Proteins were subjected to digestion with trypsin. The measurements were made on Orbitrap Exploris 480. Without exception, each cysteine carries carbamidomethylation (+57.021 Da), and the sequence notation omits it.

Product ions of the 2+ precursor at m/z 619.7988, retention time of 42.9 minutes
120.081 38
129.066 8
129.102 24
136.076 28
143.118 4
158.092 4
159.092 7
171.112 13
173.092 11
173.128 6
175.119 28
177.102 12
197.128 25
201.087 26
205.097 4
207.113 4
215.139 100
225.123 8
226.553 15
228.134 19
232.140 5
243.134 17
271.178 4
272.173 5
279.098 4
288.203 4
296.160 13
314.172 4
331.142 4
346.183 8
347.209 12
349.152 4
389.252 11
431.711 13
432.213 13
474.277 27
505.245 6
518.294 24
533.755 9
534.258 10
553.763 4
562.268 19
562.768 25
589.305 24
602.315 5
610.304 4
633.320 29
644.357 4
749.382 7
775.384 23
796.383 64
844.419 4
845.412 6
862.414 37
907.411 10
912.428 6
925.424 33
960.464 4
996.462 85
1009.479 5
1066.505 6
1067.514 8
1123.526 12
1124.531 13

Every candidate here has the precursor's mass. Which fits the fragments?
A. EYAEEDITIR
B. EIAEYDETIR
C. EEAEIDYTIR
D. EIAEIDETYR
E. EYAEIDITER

EIAEYDETIR, choice B.

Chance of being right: 0.99
Identified fragments: 136.076: Y immonium, 158.092: y1-NH3, 173.092: int(AE-CO), 175.119: y1, 201.087: int(AE), 215.139: a2, 225.123: b2-H2O, 243.134: b2, 271.178: y2-NH3, 279.098: int(YD), 288.203: y2, 296.160: b3-H2O, 314.172: b3, 389.252: y3, 518.294: y4, 633.320: y5, 796.383: y6, 907.411: y7-H2O, 925.424: y7, 996.462: y8